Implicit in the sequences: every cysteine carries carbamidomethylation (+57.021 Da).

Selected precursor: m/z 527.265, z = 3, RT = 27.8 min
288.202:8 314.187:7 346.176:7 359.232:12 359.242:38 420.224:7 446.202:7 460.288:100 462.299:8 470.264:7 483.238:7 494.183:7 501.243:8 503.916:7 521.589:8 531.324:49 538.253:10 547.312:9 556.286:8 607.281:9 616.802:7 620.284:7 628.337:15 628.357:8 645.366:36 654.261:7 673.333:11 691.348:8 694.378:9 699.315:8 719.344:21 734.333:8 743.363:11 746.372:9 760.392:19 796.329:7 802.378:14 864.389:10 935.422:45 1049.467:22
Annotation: 288.202 y2, 359.242 y3, 460.288 y4, 531.324 y5, 645.366 y6, 760.392 y7, 556.286 b5, 719.344 b6, 935.422 b8, 1049.467 b9, 628.337 y6-NH3, 743.363 y7-NH3, 314.187 b3-H2O, 521.589 parent-NH3+++, 494.183 internal YTDN, 501.243 internal LHSY
Putative peptide: AFLHSYTDNATAIR, near certain
Formula: C70H106N20O22 | Share of listed intensity explained: 66% | From protein: Acetyltransferase (CCNA_02731, A0A0H3CCY3) | Protein positions: 193-206 | Precursor neutral mass: 1578.773 Da | Order taken from the database: A1-S5, I13-R14

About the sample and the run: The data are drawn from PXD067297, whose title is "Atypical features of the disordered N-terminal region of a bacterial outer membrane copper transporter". Sampled organism(s): Caulobacter vibrioides NA1000. Sample details: strain: NA1000; medium: PYE. Digestion: trypsin. Measurements were performed with timsTOF Pro as the instrument.